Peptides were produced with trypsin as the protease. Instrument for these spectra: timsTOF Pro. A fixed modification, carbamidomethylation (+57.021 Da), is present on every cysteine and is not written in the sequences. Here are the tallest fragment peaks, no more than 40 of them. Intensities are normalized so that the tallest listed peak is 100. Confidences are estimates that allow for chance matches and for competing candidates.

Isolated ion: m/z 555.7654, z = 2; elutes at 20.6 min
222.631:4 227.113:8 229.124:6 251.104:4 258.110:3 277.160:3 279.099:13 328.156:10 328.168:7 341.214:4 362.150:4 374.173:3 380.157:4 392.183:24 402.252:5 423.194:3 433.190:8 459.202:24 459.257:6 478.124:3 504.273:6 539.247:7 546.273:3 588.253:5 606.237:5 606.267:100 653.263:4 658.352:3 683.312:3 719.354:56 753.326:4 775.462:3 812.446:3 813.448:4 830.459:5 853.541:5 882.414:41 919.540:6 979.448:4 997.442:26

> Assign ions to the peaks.
- y_2, 227.113
- DY-CO internal, 251.104
- DY internal, 279.099
- y_3, 328.156
- b_3-H2O, 374.173
- b_3, 392.183
- y_4, 459.202
- DYLF internal, 539.247
- y_5-H2O, 588.253
- y_5, 606.267
- y_6, 719.354
- y_7, 882.414
- y_8, 997.442

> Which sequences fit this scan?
{"LDYLFMTAH": "confident"}

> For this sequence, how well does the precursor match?
The m/z should be 555.7681 in theory, so the error is -4.8 ppm.

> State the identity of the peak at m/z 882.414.
mz=882.414; ion=y_7; description=the last 7 residues (YLFMTAH), charge 1+

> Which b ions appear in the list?
b3.

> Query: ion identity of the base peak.
m/z 606.267 = y_5; the last 5 residues (FMTAH), charge 1+.